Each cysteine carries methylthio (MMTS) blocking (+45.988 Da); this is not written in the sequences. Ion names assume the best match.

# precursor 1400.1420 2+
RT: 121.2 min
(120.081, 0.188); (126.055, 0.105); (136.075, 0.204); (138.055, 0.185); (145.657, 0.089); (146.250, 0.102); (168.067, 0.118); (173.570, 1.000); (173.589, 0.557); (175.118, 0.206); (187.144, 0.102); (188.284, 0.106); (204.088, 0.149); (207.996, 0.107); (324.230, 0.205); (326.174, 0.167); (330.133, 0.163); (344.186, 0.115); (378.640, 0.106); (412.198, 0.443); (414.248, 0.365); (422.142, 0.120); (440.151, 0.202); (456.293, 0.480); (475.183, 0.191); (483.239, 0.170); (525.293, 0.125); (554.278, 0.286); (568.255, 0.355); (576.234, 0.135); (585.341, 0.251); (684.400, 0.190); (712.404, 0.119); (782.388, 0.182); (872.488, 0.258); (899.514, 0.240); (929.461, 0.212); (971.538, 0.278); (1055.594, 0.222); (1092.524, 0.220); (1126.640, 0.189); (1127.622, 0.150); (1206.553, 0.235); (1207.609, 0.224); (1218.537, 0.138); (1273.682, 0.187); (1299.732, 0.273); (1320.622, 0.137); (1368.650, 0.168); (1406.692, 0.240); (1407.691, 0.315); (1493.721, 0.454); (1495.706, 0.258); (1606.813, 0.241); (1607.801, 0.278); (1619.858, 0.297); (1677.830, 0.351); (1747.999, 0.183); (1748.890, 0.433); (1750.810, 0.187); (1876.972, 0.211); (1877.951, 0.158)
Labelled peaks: {"y1+": 175.118, "y4+": 568.255, "y6+": 782.388, "y7+": 929.461, "y8+": 1092.524, "y9+": 1206.553, "y11+": 1406.692, "y12+": 1493.721, "y13+": 1606.813, "y14+": 1677.830, "y15+": 1748.890, "y16+": 1876.972, "b3+": 330.133, "b4-H2O+": 475.183, "b5-CH4SO+": 576.234, "internal PWQ": 412.198, "internal EYM[Oxidation]-H2O": 422.142, "internal EYM[Oxidation]": 440.151, "internal PWQA": 483.239, "internal PWQAA": 554.278, "immonium F": 120.081, "immonium Y": 136.075, "y11+ isotope": 1407.691}
Putative peptide: EAEYM[Oxidation]PWQAALSSLNYFTLMFDR, 0.99
Modifications: oxidation on M5
Calculated mass: 2798.2720 Da
Explained intensity: 40%
Cleavages seen: 13 of 22
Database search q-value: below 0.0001
From protein: Aminopeptidase N (Anpep, P97449)
Location: 688-710
Taxon: Mus musculus
Measured neutral mass: 2798.269 Da
Residues whose order the peaks leave open: E1-E3, Y4-W7, S13-L14, T18-L19, M20-D22

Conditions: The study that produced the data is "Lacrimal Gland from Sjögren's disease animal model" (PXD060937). The sample is from Mus musculus. Conditions of this sample: material: lacrimal gland; strain: NOR/LtJ (NOD-derived); health: Sjögren's disease model (dry eye); time: 38 weeks of age; extract: urea lysate, S-Trap tryptic digest. Protease used: trypsin. Instrument used: Orbitrap Fusion ETD. Fragmentation used: HCD.